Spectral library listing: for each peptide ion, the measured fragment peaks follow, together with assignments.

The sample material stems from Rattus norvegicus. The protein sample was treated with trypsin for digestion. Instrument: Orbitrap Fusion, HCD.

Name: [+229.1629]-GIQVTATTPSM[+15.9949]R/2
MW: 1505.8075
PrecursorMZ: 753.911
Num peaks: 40
138.0547 27
158.0924 11 y1-NH3
175.1189 21 y1
188.1596 7
204.0866 9
230.1701 59 tag ion
248.1806 15
287.1918 22 b1
326.1820 8
372.2813 15 a2
376.2766 13
381.5932 8
400.2761 18 b2
528.3342 27 b3
618.8702 6
627.4021 13 b4
658.4606 6
682.3852 11
687.8374 7
689.3610 12
690.3578 23
691.3947 7
700.4007 14
710.2480 7
717.8771 11
722.4144 100
728.4503 12 b5
799.4884 7 b6
800.4862 12
812.1627 7
817.4223 8
884.4952 9
900.5345 7 b7
915.4844 7 y9-CH4SO
1002.5870 8
1214.6606 10
1285.6919 17
1288.7029 14
1491.6212 6
1506.2291 8
Confidence: confident

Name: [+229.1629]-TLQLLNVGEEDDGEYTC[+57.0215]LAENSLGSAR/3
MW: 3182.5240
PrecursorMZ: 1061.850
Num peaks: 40
136.0755 40 imm. Y
138.0548 12
158.0923 9 y1-NH3
175.1189 30 y1
187.0710 12 GE internal
199.1074 16
213.0868 16
227.0661 10
227.1028 11
230.1134 14
230.1701 53 tag ion
246.1274 9
248.1806 37
302.0981 11 DGE internal
303.2231 9 a1
331.2176 28 b1
376.2762 27
390.2094 18 y4
444.3027 26 b2
445.2610 14
457.1571 11
473.2563 14
544.3651 15 a3
572.3611 100 b3
590.3256 18 y6
601.3870 16
657.4530 9 a4
685.3362 47
685.4454 60 b4
704.3682 24 y7
784.4037 25
798.5296 43 b5
833.4102 19 y8
904.4491 27 y9
912.5736 45 b6
947.4694 14
1011.6360 13 b7
1017.5316 10 y10
1177.5607 10 y11
1278.6177 12 y12
Confidence: confident

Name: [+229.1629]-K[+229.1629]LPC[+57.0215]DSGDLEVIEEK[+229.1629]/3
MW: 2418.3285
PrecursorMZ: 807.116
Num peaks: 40
173.1494 7
175.1187 6
188.1593 9
201.1232 9
230.1700 100 tag ion
243.1336 6 LE internal
247.1966 8
280.2201 14
294.2176 13 b1++
315.2592 6
336.7623 20
343.2542 8
350.7601 9 b2++
369.1970 9
373.1183 6 PC[+57.0215]D internal
376.2762 33 y1
430.3014 8
465.3044 7
472.2969 7
505.3184 25 y2
536.8151 42 b5++
559.4337 7 a1
587.3240 17
587.4284 26 b1
612.3558 8
616.3511 7 y3-H2O
630.3622 6
632.1982 7 PC[+57.0215]DSGD internal
634.3610 27 y3
666.3554 80 b8++
672.5172 7 a2
700.5132 10 b2
722.8978 11 b9++
743.4492 12
747.4453 18 y4
765.4348 8
787.4194 18 b10++
846.5137 7 y5
975.5530 6 y6
1027.5487 7
Confidence: confident

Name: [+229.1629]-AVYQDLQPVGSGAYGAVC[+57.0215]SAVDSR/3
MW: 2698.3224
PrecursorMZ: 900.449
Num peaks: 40
136.0756 17 imm. Y
158.0923 5 y1-NH3
169.1334 25 PV-CO internal
175.1189 11 y1
197.1285 6 PV internal
201.1233 5
221.0920 5 YG internal
230.1701 27 tag ion
245.1245 7 y2-NH3
248.1808 4
254.1498 7 PVG internal
262.1509 62 y2
273.2124 7 a1
292.1292 7 YQ internal
301.0965 4 C[+57.0215]SA-H2O internal
301.2075 24 b1
319.1072 6 C[+57.0215]SA internal
372.2816 8 a2
376.2767 4
377.1784 5 y3
400.2762 46 b2
418.1745 4 AVC[+57.0215]S internal
441.2456 4
535.3445 6 a3
563.3395 25 b3
580.3660 5
634.3151 6 y6
663.4030 4 a4
691.3979 15 b4
794.3458 10 y7
806.4246 100 b5
893.4139 7 y8
919.5090 21 b6
936.5351 10
964.4518 5 y9
1019.5715 5 a7
1021.4720 15 y10
1047.5664 23 b7
1184.5347 8 y11
1456.6450 6 y15
Confidence: confident